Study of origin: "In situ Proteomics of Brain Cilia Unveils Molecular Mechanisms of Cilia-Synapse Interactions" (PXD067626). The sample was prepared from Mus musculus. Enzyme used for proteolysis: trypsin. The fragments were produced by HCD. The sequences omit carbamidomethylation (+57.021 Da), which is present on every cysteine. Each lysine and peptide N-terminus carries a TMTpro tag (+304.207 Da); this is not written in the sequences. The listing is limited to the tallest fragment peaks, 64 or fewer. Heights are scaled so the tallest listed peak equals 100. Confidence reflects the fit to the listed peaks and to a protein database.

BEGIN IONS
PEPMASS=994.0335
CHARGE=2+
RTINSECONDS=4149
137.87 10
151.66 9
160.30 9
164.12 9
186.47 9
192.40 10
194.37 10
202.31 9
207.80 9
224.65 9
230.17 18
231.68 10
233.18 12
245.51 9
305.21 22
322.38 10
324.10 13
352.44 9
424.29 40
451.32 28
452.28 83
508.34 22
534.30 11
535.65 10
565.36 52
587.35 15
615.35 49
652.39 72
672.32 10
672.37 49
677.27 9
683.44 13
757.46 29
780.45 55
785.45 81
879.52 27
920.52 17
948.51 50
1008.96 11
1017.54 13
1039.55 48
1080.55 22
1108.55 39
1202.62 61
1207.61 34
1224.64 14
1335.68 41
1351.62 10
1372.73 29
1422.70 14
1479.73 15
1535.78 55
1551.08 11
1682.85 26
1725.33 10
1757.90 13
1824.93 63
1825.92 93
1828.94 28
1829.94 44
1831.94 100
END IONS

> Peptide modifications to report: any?
The answer is no.

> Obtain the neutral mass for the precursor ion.
The calculation (m/z − 1.00728) × 2 returns 1986.052 Da.

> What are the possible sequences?
FYGLYCVQSGGK (99%)

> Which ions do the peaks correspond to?
305.21 intact tag; 324.10 int. YC; 424.29 a1; 451.32 y1; 452.28 b1; 508.34 y2; 565.36 y3; 587.35 a2; 615.35 b2; 652.39 y4; 672.37 b3; 757.46 a4; 780.45 y5; 785.45 b4; 879.52 y6; 920.52 a5; 948.51 b5; 1039.55 y7; 1080.55 a6; 1108.55 b6; 1202.62 y8; 1207.61 b7; 1335.68 b8; 1372.73 y10; 1422.70 b9; 1479.73 b10; 1535.78 y11

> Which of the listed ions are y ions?
y1, y2, y3, y4, y5, y6, y7, y8, y10 and y11.

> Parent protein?
Phosphatidylinositol 4-phosphate 5-kinase type-1 gamma (Pip5k1c, O70161), residues 220 to 231.

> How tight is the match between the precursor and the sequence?
The calculated m/z equals 994.0338; accordingly, the error equals -0.3 ppm.